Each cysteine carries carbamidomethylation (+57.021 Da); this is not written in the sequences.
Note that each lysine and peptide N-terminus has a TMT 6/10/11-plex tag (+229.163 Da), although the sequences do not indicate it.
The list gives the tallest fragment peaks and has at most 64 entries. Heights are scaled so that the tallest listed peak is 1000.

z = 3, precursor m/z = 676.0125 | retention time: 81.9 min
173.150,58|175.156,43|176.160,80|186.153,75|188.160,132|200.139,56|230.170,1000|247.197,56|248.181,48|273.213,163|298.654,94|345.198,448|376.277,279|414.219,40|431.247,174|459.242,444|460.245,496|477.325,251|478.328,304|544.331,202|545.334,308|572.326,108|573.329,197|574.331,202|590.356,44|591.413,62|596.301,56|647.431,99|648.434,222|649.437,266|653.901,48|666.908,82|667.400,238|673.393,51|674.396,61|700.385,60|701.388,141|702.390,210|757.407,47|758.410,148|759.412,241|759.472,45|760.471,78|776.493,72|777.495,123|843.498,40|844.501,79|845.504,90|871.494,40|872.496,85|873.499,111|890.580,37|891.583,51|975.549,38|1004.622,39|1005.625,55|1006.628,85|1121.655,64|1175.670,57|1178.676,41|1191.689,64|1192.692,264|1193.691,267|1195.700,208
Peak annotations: intact tag (230.170), b3²⁺ (298.654), b3 (596.301)
First choice: NHDVVEQPMALESTAR (0.35); or ETNCESDRERGSK (0.05)
Different peptides fit this precursor.
Observed mass: 2025.016 Da

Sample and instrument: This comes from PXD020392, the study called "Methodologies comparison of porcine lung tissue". The sample analysed here came from Sus scrofa domesticus. Sample conditions: material: lung tissue; tmt mix: control and hydrogen sulfide inhalation lung samples; fraction: fraction 4. Cleaved with trypsin. Instrument used: Orbitrap Fusion Lumos. Fragmentation used: HCD.